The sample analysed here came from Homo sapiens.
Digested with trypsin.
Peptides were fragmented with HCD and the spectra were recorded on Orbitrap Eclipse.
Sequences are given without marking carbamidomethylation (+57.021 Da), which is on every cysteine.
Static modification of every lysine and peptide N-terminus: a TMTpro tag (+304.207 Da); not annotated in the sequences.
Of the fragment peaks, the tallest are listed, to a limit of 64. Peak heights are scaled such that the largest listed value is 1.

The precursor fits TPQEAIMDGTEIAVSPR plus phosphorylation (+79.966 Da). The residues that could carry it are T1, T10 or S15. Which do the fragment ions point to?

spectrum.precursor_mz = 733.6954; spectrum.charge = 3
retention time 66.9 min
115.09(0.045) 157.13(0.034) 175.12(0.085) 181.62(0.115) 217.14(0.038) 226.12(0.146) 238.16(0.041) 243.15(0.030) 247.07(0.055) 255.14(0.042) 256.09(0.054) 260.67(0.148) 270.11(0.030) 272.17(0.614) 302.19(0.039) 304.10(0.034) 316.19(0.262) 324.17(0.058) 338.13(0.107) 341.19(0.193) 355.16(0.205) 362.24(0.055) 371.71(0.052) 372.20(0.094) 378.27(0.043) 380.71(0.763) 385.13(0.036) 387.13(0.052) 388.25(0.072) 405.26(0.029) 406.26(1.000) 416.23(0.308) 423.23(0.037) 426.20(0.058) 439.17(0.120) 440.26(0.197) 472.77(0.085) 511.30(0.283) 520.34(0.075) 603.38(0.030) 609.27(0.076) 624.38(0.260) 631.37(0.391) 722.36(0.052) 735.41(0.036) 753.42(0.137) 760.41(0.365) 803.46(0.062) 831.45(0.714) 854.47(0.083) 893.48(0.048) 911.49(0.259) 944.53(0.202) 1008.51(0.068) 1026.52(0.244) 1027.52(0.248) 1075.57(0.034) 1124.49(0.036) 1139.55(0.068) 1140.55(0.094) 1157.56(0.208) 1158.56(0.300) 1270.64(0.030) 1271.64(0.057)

Position of the modification: S15. Written out: TPQEAIMDGTEIAVS[Phospho]PR. The evidence from y3 at 439.17, y5 at 609.27 and y6 at 722.36 fits S15 and not T10. Fits S15, not T1: b1 at 406.26, b3 at 631.37 and b5 at 831.45.

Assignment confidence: confident
Peak labels:
y1 +R	175.12
y2 +P	272.17
y3 +S[Phospho]	439.17
y5 +AV	609.27
y6 +I	722.36
y10	1124.49
b1 +T	406.26
b3 +PQ	631.37
b4 +E	760.41
b5 +A	831.45
b6 +I	944.53
b7 +M	1075.57
y2-NH3	255.14
y3-H3PO4	341.19
y4-H3PO4	440.26
y5-H3PO4	511.30
y6-H3PO4	624.38
y7-H3PO4	753.42
y8-H3PO4	854.47
y9-H3PO4	911.49
y10-H3PO4	1026.52
y11-H3PO4	1157.56
y12-H3PO4	1270.64
a1	378.27
a3	603.38
a5	803.46
int PQ	226.12
int MD	247.07
int MDG	304.10
int PQE	355.16
int PQEA	426.20
y10-H3PO4 iso1	1027.52